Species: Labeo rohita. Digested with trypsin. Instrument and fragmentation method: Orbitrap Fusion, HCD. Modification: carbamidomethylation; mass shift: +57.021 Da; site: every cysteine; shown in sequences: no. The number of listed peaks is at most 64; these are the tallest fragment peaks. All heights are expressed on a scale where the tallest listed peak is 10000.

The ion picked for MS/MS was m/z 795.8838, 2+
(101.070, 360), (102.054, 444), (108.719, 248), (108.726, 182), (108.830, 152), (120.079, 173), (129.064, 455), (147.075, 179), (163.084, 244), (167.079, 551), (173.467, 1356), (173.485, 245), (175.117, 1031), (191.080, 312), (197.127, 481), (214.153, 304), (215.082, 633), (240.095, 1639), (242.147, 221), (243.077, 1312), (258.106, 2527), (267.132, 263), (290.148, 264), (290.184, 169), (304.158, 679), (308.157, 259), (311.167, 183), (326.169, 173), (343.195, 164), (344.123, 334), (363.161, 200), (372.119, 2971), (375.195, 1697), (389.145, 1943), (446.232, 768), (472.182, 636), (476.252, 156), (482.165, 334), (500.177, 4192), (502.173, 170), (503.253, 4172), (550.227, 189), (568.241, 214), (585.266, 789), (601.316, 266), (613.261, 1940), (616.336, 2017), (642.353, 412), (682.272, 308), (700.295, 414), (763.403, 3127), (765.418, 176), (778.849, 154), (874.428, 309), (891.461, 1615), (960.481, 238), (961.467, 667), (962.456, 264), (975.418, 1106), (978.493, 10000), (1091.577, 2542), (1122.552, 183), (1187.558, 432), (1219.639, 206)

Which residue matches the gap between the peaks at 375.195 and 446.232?
Peak-to-peak difference 71.037; matches alanine (A), residue mass 71.037.

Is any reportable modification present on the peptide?
Yes, list cyclisation to pyroglutamate on the N-terminus.

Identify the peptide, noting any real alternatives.
[Gln->pyro-Glu]-QMEQISQFLGAAER
Certainty: firm, 99%

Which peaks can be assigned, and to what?
y1 (175.117); y2 (304.158); y3 (375.195); y4 (446.232); y5 (503.253); y6 (616.336); y7 (763.403); y8 (891.461); y9 (978.493); y10 (1091.577); y11 (1219.639); b2 (243.077); b3 (372.119); b4 (500.177); b5 (613.261); b6 (700.295); b8 (975.418); y8-NH3 (874.428); y9-H2O (960.481); y9-NH3 (961.467); y11-H2O++ (601.316); b4-H2O (482.165); a2 (215.082); a3 (344.123); a4 (472.182); a5 (585.266); internal GA (129.064); internal QI-CO (214.153); internal EQ-H2O (240.095); internal QI (242.147); internal EQ (258.106); internal SQF (363.161); internal MEQ (389.145); imm. Q (101.070); imm. E (102.054); imm. F (120.079)

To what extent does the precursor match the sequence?
The calculated value is m/z 795.8827, and the resulting error is +1.4 ppm.

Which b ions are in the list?
b2, b3, b4, b5, b6 and b8.

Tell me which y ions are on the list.
y1, y2, y3, y4, y5, y6, y7, y8, y9, y10 and y11.